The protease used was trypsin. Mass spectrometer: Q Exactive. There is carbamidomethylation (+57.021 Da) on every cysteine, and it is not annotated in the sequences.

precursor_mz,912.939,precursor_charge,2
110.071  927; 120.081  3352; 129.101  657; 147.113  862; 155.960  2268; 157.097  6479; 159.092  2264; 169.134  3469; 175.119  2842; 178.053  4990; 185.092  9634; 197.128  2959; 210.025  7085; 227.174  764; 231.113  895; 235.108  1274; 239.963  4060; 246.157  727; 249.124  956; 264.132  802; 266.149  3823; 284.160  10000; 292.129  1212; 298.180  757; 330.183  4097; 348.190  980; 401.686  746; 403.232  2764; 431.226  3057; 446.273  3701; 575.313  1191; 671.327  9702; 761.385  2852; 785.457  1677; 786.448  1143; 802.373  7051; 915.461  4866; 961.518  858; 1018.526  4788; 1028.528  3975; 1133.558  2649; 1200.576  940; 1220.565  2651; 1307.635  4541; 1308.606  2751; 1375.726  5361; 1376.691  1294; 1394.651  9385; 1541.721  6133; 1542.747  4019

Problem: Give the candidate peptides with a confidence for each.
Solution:
1. SPVFSSSDGSLWETVAR | 0.99

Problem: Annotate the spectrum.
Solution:
ion	m/z
F immonium	120.081
a2	157.097
W immonium	159.092
internal PV-CO	169.134
y1	175.119
b2	185.092
internal PV	197.128
internal FS	235.108
y2	246.157
b3-H2O	266.149
b3	284.160
a4	403.232
b4	431.226
y4	446.273
y5	575.313
y6	761.385
y8	961.518
y9	1018.526
y10	1133.558
y12	1307.635
y13	1394.651
y14	1541.721

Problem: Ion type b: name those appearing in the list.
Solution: b2, b3 and b4.

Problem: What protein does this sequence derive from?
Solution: Integrator complex assembly factor BRAT1 (BRAT1, Q6PJG6), residues 269 to 285.

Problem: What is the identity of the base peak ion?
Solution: The peak at m/z 284.160 is the ion b3, which here means the first 3 residues (SPV), charge 1+.